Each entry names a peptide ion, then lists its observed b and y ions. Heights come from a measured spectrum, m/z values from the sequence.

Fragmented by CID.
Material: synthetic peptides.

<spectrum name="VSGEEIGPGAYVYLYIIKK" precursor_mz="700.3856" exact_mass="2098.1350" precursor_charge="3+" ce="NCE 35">
<ions>
<Peak x="373.172" y="20" ann="b4"/>
<Peak x="502.214" y="40" ann="b5"/>
<Peak x="615.298" y="130" ann="b6"/>
<Peak x="664.439" y="10" ann="y5"/>
<Peak x="672.320" y="50" ann="b7"/>
<Peak x="714.419" y="230" ann="y12++"/>
<Peak x="742.929" y="999" ann="y13++"/>
<Peak x="863.993" y="360" ann="y15++"/>
<Peak x="928.514" y="80" ann="y16++"/>
<Peak x="940.587" y="20" ann="y7"/>
<Peak x="957.025" y="739" ann="y17++"/>
<Peak x="1000.541" y="300" ann="y18++"/>
</ions>
</spectrum>

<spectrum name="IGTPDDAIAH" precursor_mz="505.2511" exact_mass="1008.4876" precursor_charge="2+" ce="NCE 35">
<ions>
<Peak x="156.077" y="20" ann="y1"/>
<Peak x="171.113" y="30" ann="b2"/>
<Peak x="227.114" y="60" ann="y2"/>
<Peak x="272.160" y="200" ann="b3"/>
<Peak x="340.198" y="20" ann="y3"/>
<Peak x="369.674" y="220" ann="y7++"/>
<Peak x="411.235" y="999" ann="y4"/>
<Peak x="420.198" y="400" ann="y8++"/>
<Peak x="448.709" y="10" ann="y9++"/>
<Peak x="484.240" y="20" ann="b5"/>
<Peak x="526.262" y="30" ann="y5"/>
<Peak x="599.267" y="10" ann="b6"/>
<Peak x="641.289" y="30" ann="y6"/>
<Peak x="738.342" y="709" ann="y7"/>
<Peak x="783.388" y="10" ann="b8"/>
<Peak x="839.389" y="50" ann="y8"/>
<Peak x="854.425" y="10" ann="b9"/>
<Peak x="896.411" y="70" ann="y9"/>
</ions>
</spectrum>

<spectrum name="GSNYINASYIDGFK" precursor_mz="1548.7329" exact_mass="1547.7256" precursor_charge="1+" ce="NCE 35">
<ions>
<Peak x="466.230" y="90" ann="y4"/>
<Peak x="535.251" y="60" ann="b5"/>
<Peak x="579.314" y="290" ann="y5"/>
<Peak x="649.294" y="70" ann="b6"/>
<Peak x="720.331" y="170" ann="b7"/>
<Peak x="742.377" y="569" ann="y6"/>
<Peak x="807.363" y="140" ann="b8"/>
<Peak x="829.409" y="839" ann="y7"/>
<Peak x="900.446" y="639" ann="y8"/>
<Peak x="970.427" y="220" ann="b9"/>
<Peak x="1014.489" y="999" ann="y9"/>
<Peak x="1083.510" y="350" ann="b10"/>
<Peak x="1127.573" y="370" ann="y10"/>
<Peak x="1198.537" y="569" ann="b11"/>
<Peak x="1255.559" y="80" ann="b12"/>
<Peak x="1290.636" y="330" ann="y11"/>
<Peak x="1402.627" y="340" ann="b13"/>
<Peak x="1404.679" y="320" ann="y12"/>
<Peak x="1491.711" y="50" ann="y13"/>
</ions>
</spectrum>

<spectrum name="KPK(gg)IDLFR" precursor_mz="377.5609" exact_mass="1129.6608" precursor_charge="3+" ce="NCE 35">
<ions>
<Peak x="175.119" y="70" ann="y1"/>
<Peak x="218.139" y="120" ann="y3++"/>
<Peak x="226.155" y="290" ann="b2"/>
<Peak x="234.650" y="40" ann="b3++"/>
<Peak x="275.653" y="200" ann="y4++"/>
<Peak x="291.192" y="739" ann="b4++"/>
<Peak x="322.187" y="749" ann="y2"/>
<Peak x="332.195" y="130" ann="y5++"/>
<Peak x="348.706" y="879" ann="b5++"/>
<Peak x="405.248" y="370" ann="b6++"/>
<Peak x="435.271" y="819" ann="y3"/>
<Peak x="453.264" y="460" ann="y6++"/>
<Peak x="468.293" y="150" ann="b3"/>
<Peak x="478.782" y="30" ann="b7++"/>
<Peak x="501.790" y="150" ann="y7++"/>
<Peak x="550.298" y="999" ann="y4"/>
<Peak x="581.377" y="230" ann="b4"/>
<Peak x="663.382" y="30" ann="y5"/>
<Peak x="696.404" y="80" ann="b5"/>
</ions>
</spectrum>

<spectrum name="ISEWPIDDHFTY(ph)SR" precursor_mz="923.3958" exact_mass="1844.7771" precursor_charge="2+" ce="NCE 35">
<ions>
<Peak x="330.166" y="30" ann="b3"/>
<Peak x="503.195" y="40" ann="y7++"/>
<Peak x="505.181" y="60" ann="y3"/>
<Peak x="516.245" y="140" ann="b4"/>
<Peak x="547.251" y="20" ann="b9++"/>
<Peak x="560.708" y="30" ann="y8++"/>
<Peak x="606.228" y="190" ann="y4"/>
<Peak x="613.298" y="100" ann="b5"/>
<Peak x="617.250" y="80" ann="y9++"/>
<Peak x="620.785" y="250" ann="b10++"/>
<Peak x="665.777" y="909" ann="y10++"/>
<Peak x="671.309" y="100" ann="b11++"/>
<Peak x="726.382" y="80" ann="b6"/>
<Peak x="753.297" y="200" ann="y5"/>
<Peak x="758.816" y="799" ann="y11++"/>
<Peak x="792.824" y="110" ann="b12++"/>
<Peak x="823.338" y="50" ann="y12++"/>
<Peak x="836.340" y="90" ann="b13++"/>
<Peak x="841.409" y="120" ann="b7"/>
<Peak x="866.854" y="330" ann="y13++"/>
<Peak x="890.356" y="470" ann="y6"/>
<Peak x="956.436" y="30" ann="b8"/>
<Peak x="1005.383" y="320" ann="y7"/>
<Peak x="1093.495" y="90" ann="b9"/>
<Peak x="1120.410" y="280" ann="y8"/>
<Peak x="1233.494" y="130" ann="y9"/>
<Peak x="1240.563" y="90" ann="b10"/>
<Peak x="1330.546" y="999" ann="y10"/>
<Peak x="1341.611" y="80" ann="b11"/>
<Peak x="1516.626" y="10" ann="y11"/>
<Peak x="1584.641" y="20" ann="b12"/>
</ions>
</spectrum>